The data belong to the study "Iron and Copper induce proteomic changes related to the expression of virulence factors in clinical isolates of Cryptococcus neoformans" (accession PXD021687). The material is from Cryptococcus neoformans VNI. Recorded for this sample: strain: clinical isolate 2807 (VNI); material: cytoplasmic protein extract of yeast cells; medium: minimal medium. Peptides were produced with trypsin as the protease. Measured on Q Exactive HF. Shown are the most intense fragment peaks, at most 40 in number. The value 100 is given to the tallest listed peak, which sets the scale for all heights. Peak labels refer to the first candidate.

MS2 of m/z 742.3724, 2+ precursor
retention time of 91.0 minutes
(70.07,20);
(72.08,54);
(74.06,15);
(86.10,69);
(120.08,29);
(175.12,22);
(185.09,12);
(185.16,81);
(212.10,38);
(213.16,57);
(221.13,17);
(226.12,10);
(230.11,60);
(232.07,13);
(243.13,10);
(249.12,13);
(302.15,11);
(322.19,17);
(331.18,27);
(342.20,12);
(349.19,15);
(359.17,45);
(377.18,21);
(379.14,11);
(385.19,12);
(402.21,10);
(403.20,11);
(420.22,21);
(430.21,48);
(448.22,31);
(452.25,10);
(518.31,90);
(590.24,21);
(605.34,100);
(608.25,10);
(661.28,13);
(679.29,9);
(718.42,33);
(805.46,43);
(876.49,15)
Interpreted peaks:
m/z 175.12: y1 +R
m/z 322.19: y2 +F
m/z 518.31: y4 +PV
m/z 605.34: y5 +S
m/z 718.42: y6 +L
m/z 805.46: y7 +S
m/z 876.49: y8 +A
m/z 230.11: b3 +GAT
m/z 377.18: b4 +F
m/z 448.22: b5 +A
m/z 608.25: b6 +C[Carbamidomethyl]
m/z 679.29: b7 +A
m/z 212.10: b3-18
m/z 359.17: b4-18
m/z 430.21: b5-18
m/z 590.24: b6-18
m/z 661.28: b7-18
m/z 349.19: a4
m/z 420.22: a5
m/z 185.09: int(SP)
m/z 221.13: int(TF-28)
m/z 232.07: int(AC[Carbamidomethyl])
m/z 249.12: int(TF)
m/z 379.14: int(FAC[Carbamidomethyl])
m/z 70.07: imm. P
m/z 72.08: imm. V
m/z 74.06: imm. T
m/z 86.10: imm. L/I
m/z 120.08: imm. F
Best hit: GATFAC[Carbamidomethyl]ASLSPVFR, very strong, 99%
Chemical formula: C66H102N18O19S
Calculated mass: 1482.7289 Da
Precursor mass error: +0.9 ppm
Explained intensity: 78%
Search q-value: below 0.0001
Measured neutral mass: 1482.730 Da
Order not fixed by the main ion series: G1-T3, P11-V12